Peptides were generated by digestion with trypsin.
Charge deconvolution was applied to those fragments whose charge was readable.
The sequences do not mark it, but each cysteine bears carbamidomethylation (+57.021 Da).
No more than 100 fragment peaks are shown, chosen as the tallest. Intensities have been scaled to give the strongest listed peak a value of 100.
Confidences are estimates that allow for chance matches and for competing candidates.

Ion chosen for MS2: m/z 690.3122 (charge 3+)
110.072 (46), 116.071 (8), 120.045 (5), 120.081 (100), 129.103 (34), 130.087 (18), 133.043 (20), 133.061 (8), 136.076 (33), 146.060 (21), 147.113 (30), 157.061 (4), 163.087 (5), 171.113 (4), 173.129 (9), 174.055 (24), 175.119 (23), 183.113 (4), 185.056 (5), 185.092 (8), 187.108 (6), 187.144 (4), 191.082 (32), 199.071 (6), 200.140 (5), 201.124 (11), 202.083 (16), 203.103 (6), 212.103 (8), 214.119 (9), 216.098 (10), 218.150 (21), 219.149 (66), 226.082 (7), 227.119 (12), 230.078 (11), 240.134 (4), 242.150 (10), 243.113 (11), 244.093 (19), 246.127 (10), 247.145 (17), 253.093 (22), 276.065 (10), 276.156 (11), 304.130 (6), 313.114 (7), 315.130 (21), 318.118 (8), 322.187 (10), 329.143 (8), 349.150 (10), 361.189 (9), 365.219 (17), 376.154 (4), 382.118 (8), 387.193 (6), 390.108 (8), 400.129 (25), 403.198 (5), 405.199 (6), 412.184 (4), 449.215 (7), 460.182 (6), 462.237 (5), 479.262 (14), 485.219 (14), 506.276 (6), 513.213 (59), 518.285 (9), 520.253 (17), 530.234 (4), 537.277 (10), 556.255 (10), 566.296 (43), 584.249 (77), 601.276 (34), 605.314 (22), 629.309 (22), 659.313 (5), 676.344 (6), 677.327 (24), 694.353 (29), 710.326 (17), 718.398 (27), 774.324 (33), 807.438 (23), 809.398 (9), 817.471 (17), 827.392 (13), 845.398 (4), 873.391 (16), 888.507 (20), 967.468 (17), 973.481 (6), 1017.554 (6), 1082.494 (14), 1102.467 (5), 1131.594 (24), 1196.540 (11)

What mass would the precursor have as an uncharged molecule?
Mass (neutral) 2067.915 Da, computed as (m/z − 1.00728) × 3.

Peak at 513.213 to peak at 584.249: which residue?
Difference 71.036, in line with alanine (A) (residue mass 71.037).

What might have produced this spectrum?
HDM[Oxidation]LAW[Trp->Kynurenin]VNDCLQSNFAK [90%]

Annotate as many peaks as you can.
imm. F (120.081) | b5+ (584.249) | b4+ (513.213) | imm. H (110.072) | y5+ (566.296) | y1-H2O+ (129.103) | b6+ (774.324) | y1+ (147.113) | y6+ (694.353) | b3+ (400.129) | y6-NH3+ (677.327) | y7+ (807.438) | b2+ (253.093) | y2+ (218.150) | imm. C(cam) (133.043) | y1-NH3+ (130.087) | b6-CH4SO+ (710.326) | b5-CH4SO+ (520.253) | y8+ (967.468) | y3+ (365.219) | b7+ (873.391) | internal SN (202.083) | y4+ (479.262) | y9+ (1082.494) | b8-H2O++ (485.219) | y2-NH3+ (201.124) | y10+ (1196.540) | internal ND (230.078) | internal DC (276.065) | internal SNF (349.150) | internal LQ (242.150) | internal QS (216.098) | a5+ (556.255) | internal VN (214.119) | internal AW[Trp->Kynurenin]V (361.189) | b7-CH4SO+ (809.398) | internal NDC (390.108) | b3-H2O+ (382.118) | b4-CH4SO+ (449.215) | y6-H2O+ (676.344) | b9+ (1102.467) | y2-H2O+ (200.140) | y4-NH3+ (462.237) | a7+ (845.398) | internal DM[Oxidation]L (376.154) | y3++ (183.113) | y4++ (240.134)

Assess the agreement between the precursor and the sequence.
The mass error is +0.3 ppm, as the calculated m/z is 690.3120.